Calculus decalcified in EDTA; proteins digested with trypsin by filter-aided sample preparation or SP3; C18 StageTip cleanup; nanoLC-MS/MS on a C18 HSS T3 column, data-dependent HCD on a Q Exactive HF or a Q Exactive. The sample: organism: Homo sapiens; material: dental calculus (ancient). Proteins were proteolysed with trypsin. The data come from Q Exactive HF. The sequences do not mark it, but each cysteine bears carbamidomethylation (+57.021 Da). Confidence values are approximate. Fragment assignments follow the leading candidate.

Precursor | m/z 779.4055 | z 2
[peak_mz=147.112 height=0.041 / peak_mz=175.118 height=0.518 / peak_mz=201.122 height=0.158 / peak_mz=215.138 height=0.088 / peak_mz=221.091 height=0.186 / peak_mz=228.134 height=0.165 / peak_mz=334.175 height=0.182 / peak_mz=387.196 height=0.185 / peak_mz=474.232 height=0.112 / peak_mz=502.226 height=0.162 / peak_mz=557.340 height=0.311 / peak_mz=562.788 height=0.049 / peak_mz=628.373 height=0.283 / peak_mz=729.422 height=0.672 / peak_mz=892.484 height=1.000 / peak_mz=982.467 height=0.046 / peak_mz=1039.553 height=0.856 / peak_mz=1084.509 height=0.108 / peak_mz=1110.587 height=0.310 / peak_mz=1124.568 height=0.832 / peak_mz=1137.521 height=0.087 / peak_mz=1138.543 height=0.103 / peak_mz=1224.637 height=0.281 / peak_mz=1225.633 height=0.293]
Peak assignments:
| m/z | ion |
|---|---|
| 175.118 | y1 |
| 557.340 | y5 |
| 628.373 | y6 |
| 729.422 | y7 |
| 892.484 | y8 |
| 1039.553 | y9 |
| 1110.587 | y10 |
| 1224.637 | y11 |
| 221.091 | b2 |
| 334.175 | b3 |
| 502.226 | b5-NH3 |
| 228.134 | IN internal |
| 1225.633 | y11 M+1 |
Ranked matches:
1) YGINAFYTAPTAIR: 99%
Molecular formula: C73H108N18O20; Precursor mass error: -1.5 ppm; Matched intensity: 74%; Cleavages seen: 9 of 13; Order taken from the database: Y1-G2, P10-I13